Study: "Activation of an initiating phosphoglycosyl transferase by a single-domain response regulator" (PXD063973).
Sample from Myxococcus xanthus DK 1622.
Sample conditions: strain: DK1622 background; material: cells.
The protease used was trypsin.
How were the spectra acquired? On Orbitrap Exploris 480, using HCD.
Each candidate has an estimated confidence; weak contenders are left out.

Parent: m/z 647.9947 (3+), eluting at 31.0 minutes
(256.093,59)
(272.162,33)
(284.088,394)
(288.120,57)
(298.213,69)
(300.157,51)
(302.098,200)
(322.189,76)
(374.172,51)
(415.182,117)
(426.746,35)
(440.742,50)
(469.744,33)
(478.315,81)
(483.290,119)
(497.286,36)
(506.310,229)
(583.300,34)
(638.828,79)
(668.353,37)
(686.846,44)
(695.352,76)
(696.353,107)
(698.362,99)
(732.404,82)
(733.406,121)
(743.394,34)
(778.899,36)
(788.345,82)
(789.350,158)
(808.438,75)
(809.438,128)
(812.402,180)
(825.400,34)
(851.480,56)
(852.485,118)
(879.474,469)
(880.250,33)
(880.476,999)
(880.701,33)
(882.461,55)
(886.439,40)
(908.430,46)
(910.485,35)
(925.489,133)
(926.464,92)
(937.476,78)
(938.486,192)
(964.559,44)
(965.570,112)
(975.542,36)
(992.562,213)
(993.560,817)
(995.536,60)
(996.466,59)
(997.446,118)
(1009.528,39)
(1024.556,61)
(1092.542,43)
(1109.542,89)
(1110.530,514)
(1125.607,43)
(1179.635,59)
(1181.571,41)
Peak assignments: b3 (272.162), y6 (698.362), y7 (812.402), y16²⁺ (886.439), y8 (925.489), y9 (1024.556), y10 (1125.607)
Proposed peptide: GLTDALDMTVINGSLEHR, probability 0.90
Formula: C81H136N24O29S; Theoretical neutral mass: 1940.9626 Da; Precursor error: -0.2 ppm; Cleavages seen: 7 of 17; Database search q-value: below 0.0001; Species: Myxococcus xanthus; Neutral mass: 1940.962 Da